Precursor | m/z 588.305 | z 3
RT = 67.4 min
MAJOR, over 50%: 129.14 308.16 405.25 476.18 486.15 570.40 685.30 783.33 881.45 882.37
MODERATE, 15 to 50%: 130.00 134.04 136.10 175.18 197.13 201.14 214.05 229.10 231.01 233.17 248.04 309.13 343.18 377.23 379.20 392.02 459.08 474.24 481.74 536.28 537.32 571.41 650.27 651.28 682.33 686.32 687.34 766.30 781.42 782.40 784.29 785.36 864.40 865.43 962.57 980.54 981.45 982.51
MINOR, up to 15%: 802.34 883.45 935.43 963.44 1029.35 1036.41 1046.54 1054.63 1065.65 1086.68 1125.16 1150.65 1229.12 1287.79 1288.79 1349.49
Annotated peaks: 134.04 = y1+, 248.04 = y2+, 379.20 = y3+, 476.18 = y4+, 686.32 = y6+, 783.33 = y7+, 981.45 = y9+, 570.40 = b6+, 685.30 = b7+, 343.18 = b7++, 782.40 = b8+, 392.02 = b8++, 881.45 = b9+, 980.54 = b10+, 1287.79 = b13+, 231.01 = y2-NH3+, 766.30 = y7-NH3+, 962.57 = b10-H2O+, 481.74 = b10-H2O++, 864.40 = y8-H2O+ or b9-NH3+, 571.41 = b6+ isotope, 687.34 = y6+ isotope, 784.29 = y7+ isotope, 982.51 = y9+ isotope, 1288.79 = b13+ isotope
Assignment: AKPSSVDPVVPPIPMND
Probability: 98%
Molecular formula: C78H127N19O25S; Theoretical neutral mass: 1761.8971 Da; Backbone bonds with an ion: 10 of 16; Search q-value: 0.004; Source protein: Pyruvate carboxylase (LOC108715122, A0A1L8GCZ4); Position in protein: 520-536; Protein's organism: Xenopus laevis; Observed mass: 1761.893 Da

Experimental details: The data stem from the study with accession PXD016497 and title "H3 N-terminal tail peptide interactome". Species sampled: Xenopus laevis. Streptavidin beads carrying biotinylated H3.3 tail peptides incubated with interphase or mitotic egg extracts, washed, on-bead trypsin/LysC digestion, C18 StageTip desalting; RSLCnano nanoLC coupled to an Orbitrap Fusion Tribrid; Sequest HF search (Proteome Discoverer). Cleavage enzyme: trypsin. Fragmentation was carried out by HCD. Low-resolution MS/MS; allow 0.5 m/z on fragment masses.